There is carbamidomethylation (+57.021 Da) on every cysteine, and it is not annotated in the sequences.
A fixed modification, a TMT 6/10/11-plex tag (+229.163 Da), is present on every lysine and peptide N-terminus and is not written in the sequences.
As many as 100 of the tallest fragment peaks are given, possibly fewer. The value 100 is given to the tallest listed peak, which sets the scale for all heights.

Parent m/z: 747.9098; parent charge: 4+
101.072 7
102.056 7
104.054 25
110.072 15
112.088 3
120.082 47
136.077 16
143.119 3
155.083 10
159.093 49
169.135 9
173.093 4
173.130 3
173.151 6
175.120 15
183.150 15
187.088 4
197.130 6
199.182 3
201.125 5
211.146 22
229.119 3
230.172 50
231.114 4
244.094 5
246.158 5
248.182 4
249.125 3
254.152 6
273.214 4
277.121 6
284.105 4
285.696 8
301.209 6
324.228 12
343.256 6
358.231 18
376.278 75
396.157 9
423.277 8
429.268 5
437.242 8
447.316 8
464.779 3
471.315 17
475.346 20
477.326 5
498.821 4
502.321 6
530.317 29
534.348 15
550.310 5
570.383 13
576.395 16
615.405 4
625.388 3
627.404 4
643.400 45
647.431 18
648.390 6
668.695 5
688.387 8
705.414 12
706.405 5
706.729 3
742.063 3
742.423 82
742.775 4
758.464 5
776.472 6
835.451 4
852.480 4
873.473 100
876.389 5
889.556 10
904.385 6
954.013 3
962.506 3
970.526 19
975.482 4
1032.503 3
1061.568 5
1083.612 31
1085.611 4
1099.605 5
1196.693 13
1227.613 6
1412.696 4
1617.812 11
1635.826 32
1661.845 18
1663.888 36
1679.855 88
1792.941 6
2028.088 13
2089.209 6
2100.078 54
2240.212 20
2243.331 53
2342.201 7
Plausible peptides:
1. QIVGDMPLLIPGIGAQGGDIEATVK, carrying a calcium ion in place of two protons (+37.947 Da) at an undetermined site: 90%
From protein: Orotidine 5'-phosphate decarboxylase (pyrF, Q0K6Y9)
Organism: Cupriavidus necator
Matched peaks:
101.072  imm. Q
102.056  imm. E
104.054  imm. M
155.083  int PG
173.093  int AT
173.130  int TV-CO
183.150  int PL-CO
201.125  int TV
211.146  int PL
230.172  whole tag
324.228  int PLL
358.231  b1
376.278  y1
471.315  b2
475.346  y2
570.383  b3
576.395  y3
627.404  b4
647.431  y4
758.464  y5-H2O
776.472  y5
873.473  b6
889.556  y6
970.526  b7
1083.612  b8
1196.693  b9
1412.696  y12
1661.845  y15-H2O
1679.855  y15
1792.941  y16
2100.078  b19
2342.201  b21

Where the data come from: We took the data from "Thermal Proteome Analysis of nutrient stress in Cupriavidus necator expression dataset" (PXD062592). The biological material was derived from Cupriavidus necator H16. Sample details: strain: H16; material: cells. Cleaved with trypsin. Measurements were performed with Q Exactive as the instrument. Charge deconvolution was applied to those fragments whose charge was readable.